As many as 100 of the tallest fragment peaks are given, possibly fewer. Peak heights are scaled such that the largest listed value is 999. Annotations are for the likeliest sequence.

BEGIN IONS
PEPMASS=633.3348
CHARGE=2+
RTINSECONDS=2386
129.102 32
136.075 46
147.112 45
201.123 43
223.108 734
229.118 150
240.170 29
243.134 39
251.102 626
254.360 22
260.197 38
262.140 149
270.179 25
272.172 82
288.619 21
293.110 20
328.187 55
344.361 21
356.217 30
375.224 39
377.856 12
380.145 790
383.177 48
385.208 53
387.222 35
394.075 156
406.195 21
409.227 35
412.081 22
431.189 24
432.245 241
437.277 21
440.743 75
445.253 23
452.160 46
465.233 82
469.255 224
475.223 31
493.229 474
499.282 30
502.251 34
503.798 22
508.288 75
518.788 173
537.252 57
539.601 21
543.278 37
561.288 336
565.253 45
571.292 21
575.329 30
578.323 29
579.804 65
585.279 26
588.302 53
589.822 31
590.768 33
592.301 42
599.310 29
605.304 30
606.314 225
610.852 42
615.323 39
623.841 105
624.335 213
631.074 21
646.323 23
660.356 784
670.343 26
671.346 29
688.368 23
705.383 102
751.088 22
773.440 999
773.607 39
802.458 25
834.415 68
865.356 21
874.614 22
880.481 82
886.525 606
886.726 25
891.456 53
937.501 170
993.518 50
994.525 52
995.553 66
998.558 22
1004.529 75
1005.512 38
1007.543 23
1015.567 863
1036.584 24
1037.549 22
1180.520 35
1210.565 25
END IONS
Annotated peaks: 147.112: y1 +K, 262.140: y2 +D, 375.224: y3 +I, 432.245: y4 +G, 561.288: y5 +E, 660.356: y6 +V, 773.440: y7 +I, 387.222: y7^2+, 886.525: y8 +I, 1015.567: y9 +E, 508.288: y9^2+, 589.822: y10^2+ +Y, 251.102: b2 +SY, 380.145: b3 +E, 493.229: b4 +I, 606.314: b5 +I, 705.383: b6 +V, 1004.529: b9 +EGI, 129.102: y1-H2O, 543.278: y5-H2O, 499.282: y9-H2O^2+, 475.223: b4-H2O, 588.302: b5-H2O, 223.108: a2, 465.233: a4, 624.335: parent-H2O^2+, 201.123: VE-CO internal, 229.118: VE internal, 243.134: EI internal, 356.217: EII internal, 406.195: YEI internal, 136.075: immonium Y
Proposed peptide: SYEIIVEGIDK, probability 99%
Chemical formula: C57H92N12O20; Bond coverage: 10 of 10; Observed mass: 1264.655 Da; Order not fixed by the main ion series: none

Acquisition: The sample: run type: standard. The peptide ions were fragmented by HCD. The peptides are synthetic standards.